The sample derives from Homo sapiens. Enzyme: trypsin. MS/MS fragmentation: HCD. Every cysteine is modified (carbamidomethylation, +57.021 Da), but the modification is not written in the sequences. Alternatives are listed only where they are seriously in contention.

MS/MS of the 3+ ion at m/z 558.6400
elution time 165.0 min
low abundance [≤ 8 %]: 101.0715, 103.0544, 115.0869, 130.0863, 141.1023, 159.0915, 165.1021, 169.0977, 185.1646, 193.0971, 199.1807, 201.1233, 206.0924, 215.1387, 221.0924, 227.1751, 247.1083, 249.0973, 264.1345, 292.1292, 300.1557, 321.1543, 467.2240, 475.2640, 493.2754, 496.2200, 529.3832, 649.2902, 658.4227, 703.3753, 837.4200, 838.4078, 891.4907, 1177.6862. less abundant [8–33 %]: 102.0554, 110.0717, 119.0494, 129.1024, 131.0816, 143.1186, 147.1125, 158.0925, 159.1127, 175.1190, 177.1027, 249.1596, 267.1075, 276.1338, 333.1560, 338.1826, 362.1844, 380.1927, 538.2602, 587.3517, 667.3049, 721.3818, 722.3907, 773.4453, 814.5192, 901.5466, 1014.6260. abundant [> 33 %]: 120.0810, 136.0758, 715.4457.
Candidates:
#1 YGFQYISVGELLRK as its M+1 isotope - 90%
Elemental formula: C79H121N19O21
Theoretical neutral mass: 1671.8984 Da
From protein: Adenylate kinase isoenzyme 5 (AK5, Q9Y6K8)
Protein positions: 156-169
Neutral mass: 1672.898 Da (M+1 peak)
Fragment assignments: {"y1": 147.1125, "y4": 529.3832, "y5": 658.4227, "y6": 715.4457, "y7": 814.5192, "y8": 901.5466, "y9": 1014.6260, "y10": 1177.6862, "b2": 221.0924, "b4": 496.2200, "y1-H2O": 129.1024, "y1-NH3": 130.0863, "a2": 193.0971, "internal GEL": 300.1557, "internal GFQ": 333.1560, "immonium Q": 101.0715, "immonium E": 102.0554, "immonium F": 120.0810, "immonium Y": 136.0758}
Apparently also in the isolation window: EHLLLDLGLEAEYR (3+), giving y1 175.1190, b2 267.1075, y2 338.1826, b3 380.1927, y3 467.2240, b4 493.2754, y4 538.2602, y5 667.3049, b8 891.4907